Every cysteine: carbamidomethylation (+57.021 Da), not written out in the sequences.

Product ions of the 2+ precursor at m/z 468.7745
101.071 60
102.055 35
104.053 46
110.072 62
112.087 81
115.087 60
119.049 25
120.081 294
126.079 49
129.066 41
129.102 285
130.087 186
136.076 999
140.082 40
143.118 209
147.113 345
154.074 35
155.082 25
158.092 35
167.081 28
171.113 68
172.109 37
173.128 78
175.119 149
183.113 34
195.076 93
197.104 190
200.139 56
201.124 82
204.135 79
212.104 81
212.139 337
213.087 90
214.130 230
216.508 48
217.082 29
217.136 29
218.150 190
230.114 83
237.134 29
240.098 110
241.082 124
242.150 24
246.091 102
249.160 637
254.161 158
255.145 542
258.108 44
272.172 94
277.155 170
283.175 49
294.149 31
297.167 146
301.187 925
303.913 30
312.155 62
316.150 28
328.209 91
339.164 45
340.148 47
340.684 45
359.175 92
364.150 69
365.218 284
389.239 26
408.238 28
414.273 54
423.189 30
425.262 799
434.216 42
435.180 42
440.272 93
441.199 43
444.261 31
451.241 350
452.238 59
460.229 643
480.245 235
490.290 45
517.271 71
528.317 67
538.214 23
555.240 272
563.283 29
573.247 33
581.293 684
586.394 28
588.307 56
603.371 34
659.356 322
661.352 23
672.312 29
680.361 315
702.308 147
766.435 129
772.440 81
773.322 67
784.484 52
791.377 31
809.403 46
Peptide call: AVYLTLEK
Conf.: 0.90
Intensity explained: 17%; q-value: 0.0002; From protein: Alpha-tocopherol transfer protein-like (Ttpal, Q9D3D0); Protein positions: 165-172; Observed mass: 935.534 Da; Residues the ladder does not order: A1-V2, L6-E7
What each peak is: 102.06 (Imm-E); 129.10 (y1-H2O); 130.09 (y1-NH3); 136.08 (Imm-Y); 143.12 (a2); 147.11 (y1); 171.11 (b2); 237.13 (y4-NH3++); 389.24 (y3); 490.29 (y4); 603.37 (y5); 766.44 (y6)

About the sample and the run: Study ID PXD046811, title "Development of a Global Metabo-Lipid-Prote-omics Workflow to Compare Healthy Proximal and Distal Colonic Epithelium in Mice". Organism: Mus musculus. Sample conditions: genotype: wild type; health: healthy. Proteolysis was carried out with trypsin. Acquisition: HCD on Q Exactive HF-X.